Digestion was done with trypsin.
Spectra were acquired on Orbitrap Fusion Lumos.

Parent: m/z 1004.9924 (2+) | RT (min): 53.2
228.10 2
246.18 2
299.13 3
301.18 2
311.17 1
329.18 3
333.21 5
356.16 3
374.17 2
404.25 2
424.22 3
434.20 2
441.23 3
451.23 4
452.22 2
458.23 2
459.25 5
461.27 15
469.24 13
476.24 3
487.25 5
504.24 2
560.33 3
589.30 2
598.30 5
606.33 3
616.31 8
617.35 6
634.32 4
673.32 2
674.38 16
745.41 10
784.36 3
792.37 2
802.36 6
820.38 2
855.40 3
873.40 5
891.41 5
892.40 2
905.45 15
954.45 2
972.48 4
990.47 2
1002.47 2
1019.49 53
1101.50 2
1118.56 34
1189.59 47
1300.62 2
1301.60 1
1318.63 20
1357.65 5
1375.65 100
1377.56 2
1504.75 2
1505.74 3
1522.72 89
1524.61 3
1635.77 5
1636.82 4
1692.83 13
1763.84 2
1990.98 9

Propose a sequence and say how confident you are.
GTSAGLFGEAVNC(+57.02)AGGVGASVK
Conf.: confident

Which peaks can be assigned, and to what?
228.10 = b3-H2O, 246.18 = y2, 299.13 = b4-H2O, 329.18 = internal SAGL, 333.21 = y3, 356.16 = b5-H2O, 374.17 = b5, 404.25 = y4, 459.25 = a6, 461.27 = y5, 469.24 = b6-H2O, 487.25 = b6, 560.33 = y6, 616.31 = b7-H2O, 634.32 = b7, 673.32 = b8-H2O, 674.38 = y8, 745.41 = y9, 802.36 = b9-H2O, 820.38 = b9, 873.40 = b10-H2O, 891.41 = b10, 905.45 = y10, 972.48 = b11-H2O, 1002.47 = y11-NH3, 1019.49 = y11, 1118.56 = y12, 1189.59 = y13, 1300.62 = y14-H2O, 1301.60 = y14-NH3, 1318.63 = y14, 1357.65 = y15-H2O, 1375.65 = y15, 1522.72 = y16, 1692.83 = y18

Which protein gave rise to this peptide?
AT02348p (UQCR-C2, Q9VV75), residues 292 to 313.

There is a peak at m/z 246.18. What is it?
The signal at m/z 246.18 corresponds to y2, namely the last 2 residues (VK), charge 1+.